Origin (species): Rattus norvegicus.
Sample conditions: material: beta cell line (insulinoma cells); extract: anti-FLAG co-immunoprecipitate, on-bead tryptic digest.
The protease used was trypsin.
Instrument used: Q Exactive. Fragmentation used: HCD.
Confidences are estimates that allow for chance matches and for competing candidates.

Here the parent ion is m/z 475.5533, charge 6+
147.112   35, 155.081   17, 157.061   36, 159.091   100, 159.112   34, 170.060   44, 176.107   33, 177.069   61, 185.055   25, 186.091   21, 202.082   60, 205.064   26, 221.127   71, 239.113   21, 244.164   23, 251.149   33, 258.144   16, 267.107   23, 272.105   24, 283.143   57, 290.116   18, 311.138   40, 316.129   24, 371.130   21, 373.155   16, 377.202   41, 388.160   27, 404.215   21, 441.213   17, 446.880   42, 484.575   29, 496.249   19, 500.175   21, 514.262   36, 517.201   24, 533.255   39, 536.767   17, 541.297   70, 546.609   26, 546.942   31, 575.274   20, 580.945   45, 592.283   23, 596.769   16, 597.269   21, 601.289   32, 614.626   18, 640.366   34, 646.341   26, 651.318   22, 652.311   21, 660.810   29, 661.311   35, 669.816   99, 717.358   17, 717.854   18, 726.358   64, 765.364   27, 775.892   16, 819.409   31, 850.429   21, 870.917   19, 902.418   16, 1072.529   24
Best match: SNWEAGNTFTCSVLHEGLHNHHTEK
Confidence in the match: 99%
Modified residues: none; Precursor mass error: -0.8 ppm; Cleavages seen: 17 of 24; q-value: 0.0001; Precursor neutral mass: 2847.276 Da; Residues whose order the peaks leave open: S1-N2, A5-F9, G17-L18, T23-E24
Ions assigned: y1 (147.112), y3 (377.202), y4 (514.262), y5 (651.318), y6 (765.364), y7 (902.418), y9 (1072.529), y9++ (536.767), y10++ (601.289), y11++ (669.816), y11+++ (446.880), y12++ (726.358), y12+++ (484.575), y13++ (775.892), y14++ (819.409), y14+++ (546.609), y15++ (870.917), y15+++ (580.945), y16+++ (614.626), b2 (202.082), b3 (388.160), b4 (517.201), y2-H2O (258.144), y4-H2O (496.249), y10-H2O++ (592.283), y11-H2O++ (660.810), y12-H2O++ (717.358), b2-NH3 (185.055), b3-NH3 (371.130), b4-NH3 (500.175), TC-CO internal (177.069), TC internal (205.064), HT internal (239.113), LH internal (251.149), HE internal (267.107), CSV-H2O internal (272.105), CSV internal (290.116), WE internal (316.129), immonium W (159.091), y14+++ iso1 (546.942), y11-H2O++ iso1 (661.311), y12-H2O++ iso1 (717.854)